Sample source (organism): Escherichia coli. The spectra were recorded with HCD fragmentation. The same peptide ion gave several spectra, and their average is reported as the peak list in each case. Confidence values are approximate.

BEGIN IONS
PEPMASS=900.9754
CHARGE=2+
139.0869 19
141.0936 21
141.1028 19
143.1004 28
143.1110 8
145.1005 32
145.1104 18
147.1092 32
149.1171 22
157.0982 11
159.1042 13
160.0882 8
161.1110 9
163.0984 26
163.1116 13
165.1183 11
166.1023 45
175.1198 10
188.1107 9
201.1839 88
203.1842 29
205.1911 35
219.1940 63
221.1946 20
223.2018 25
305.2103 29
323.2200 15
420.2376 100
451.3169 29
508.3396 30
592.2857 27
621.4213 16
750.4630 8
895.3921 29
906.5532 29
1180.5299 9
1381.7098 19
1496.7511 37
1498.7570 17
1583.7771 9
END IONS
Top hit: (+304.21)-N(+0.98)GDTSN(+0.98)GVELGK(+304.21), firm, 99%
Share of listed intensity explained: 32%
Protein: ATP-dependent Clp protease ATP-binding subunit ClpX (clpX, P0A6H1)
Peak labels: 305.2103 tag ion, 420.2376 b1, 451.3169 y1, 508.3396 y2, 592.2857 b3, 621.4213 y3, 750.4630 y4, 895.3921 b6, 906.5532 y6, 1180.5299 b9, 1381.7098 y11